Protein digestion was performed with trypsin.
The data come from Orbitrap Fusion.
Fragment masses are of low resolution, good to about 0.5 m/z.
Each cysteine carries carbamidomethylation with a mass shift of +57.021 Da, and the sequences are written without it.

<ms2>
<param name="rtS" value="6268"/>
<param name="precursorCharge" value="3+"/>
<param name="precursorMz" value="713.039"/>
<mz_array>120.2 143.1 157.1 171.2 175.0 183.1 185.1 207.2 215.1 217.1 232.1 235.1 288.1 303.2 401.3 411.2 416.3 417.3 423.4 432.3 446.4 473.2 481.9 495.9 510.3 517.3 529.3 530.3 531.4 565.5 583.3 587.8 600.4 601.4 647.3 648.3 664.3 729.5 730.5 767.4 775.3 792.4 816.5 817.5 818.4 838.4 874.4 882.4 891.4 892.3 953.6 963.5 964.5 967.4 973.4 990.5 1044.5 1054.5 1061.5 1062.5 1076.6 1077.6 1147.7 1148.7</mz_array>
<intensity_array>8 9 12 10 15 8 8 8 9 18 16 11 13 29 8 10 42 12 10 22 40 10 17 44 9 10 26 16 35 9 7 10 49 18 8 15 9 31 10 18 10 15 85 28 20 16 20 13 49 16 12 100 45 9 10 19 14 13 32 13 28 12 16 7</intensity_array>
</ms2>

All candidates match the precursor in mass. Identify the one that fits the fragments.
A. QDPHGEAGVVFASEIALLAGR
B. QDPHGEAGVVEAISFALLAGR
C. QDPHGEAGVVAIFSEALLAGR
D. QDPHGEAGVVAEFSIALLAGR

C

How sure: 99%
Fragment annotation:
  120.2 F immonium
  157.1 y1-H2O
  175.0 y1
  215.1 y2-NH3
  232.1 y2
  303.2 y3
  416.3 y4
  417.3 y4 isotope
  446.4 b9++
  495.9 b10++
  517.3 b5-H2O
  529.3 y5
  531.4 b11++
  565.5 y11-H2O++
  583.3 y6-NH3
  587.8 b12++
  600.4 y6
  601.4 y6 isotope
  664.3 b6
  729.5 y7
  730.5 y7 isotope
  775.3 b8-NH3
  792.4 b8
  816.5 y8
  817.5 y8 isotope
  874.4 b9-NH3
  891.4 b9
  892.3 b9 isotope
  953.6 b19++
  963.5 y9
  964.5 y9 isotope
  990.5 b10
  1061.5 b11
  1062.5 b11 isotope
  1076.6 y10
  1077.6 y10 isotope
  1147.7 y11
  1148.7 y11 isotope